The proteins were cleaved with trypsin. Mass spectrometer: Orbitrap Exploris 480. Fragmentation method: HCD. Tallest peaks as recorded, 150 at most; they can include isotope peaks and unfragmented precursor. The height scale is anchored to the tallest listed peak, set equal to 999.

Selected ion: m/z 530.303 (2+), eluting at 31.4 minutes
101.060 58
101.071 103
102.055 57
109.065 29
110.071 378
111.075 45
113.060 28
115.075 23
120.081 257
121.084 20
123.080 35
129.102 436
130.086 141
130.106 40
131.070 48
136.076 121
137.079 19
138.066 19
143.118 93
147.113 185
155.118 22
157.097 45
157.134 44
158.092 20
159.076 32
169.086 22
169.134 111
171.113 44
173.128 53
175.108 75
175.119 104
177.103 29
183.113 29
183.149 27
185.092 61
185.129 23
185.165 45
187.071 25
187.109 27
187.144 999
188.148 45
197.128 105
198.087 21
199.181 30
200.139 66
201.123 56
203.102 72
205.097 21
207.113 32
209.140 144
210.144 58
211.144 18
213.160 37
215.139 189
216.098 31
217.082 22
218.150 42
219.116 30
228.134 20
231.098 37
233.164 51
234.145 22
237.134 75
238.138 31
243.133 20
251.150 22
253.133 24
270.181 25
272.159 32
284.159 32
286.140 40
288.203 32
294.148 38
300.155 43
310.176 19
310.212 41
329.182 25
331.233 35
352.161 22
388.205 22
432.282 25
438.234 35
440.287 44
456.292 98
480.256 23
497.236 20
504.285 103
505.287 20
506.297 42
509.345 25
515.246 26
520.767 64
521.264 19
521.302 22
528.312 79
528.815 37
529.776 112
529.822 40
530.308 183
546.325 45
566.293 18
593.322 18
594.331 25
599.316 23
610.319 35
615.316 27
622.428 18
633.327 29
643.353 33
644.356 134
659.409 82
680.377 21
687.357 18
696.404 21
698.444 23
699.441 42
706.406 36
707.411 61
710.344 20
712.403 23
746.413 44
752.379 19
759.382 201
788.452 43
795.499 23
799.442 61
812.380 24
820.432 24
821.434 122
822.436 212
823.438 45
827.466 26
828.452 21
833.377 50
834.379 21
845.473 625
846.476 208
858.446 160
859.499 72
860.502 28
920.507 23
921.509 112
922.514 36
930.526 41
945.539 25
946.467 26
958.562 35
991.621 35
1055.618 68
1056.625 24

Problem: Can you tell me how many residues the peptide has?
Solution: A total of 10 residues.

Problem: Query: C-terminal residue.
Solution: Lysine [K].

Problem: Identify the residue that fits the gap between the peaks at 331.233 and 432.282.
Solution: The gap is 101.049, which matches threonine (T), residue mass 101.048.

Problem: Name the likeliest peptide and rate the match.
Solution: TLGELNTIAK
Conf.: fairly high
Other contenders: nothing close

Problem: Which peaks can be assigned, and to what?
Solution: 102.055 immonium E; 129.102 y1-H2O+; 130.086 y1-NH3+; 130.106 y1-H2O+ iso1; 147.113 y1+; 187.144 a2+; 188.148 a2+ iso1; 197.128 b2-H2O+; 200.139 y2-H2O+; 201.123 y2-NH3+; 215.139 b2+; 218.150 y2+; 272.159 b3+; 300.155 int LGE; 329.182 int LNT; 331.233 y3+; 432.282 y4+; 521.302 parent-H2O++; 528.312 y5-H2O+; 530.308 parent++; 546.325 y5+; 610.319 b6-H2O+; 659.409 y6+; 788.452 y7+; 827.466 y8-H2O+; 828.452 y8-NH3+; 845.473 y8+; 846.476 y8+ iso1; 958.562 y9+

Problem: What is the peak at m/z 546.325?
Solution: Ion y5+ is the peak at m/z 546.325: the last 5 residues (NTIAK), charge 1+.

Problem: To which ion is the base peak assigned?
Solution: The annotation at m/z 187.144 is a2+, which stands for the first 2 residues (TL), charge 1+, minus CO.

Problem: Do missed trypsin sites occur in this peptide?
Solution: None were missed.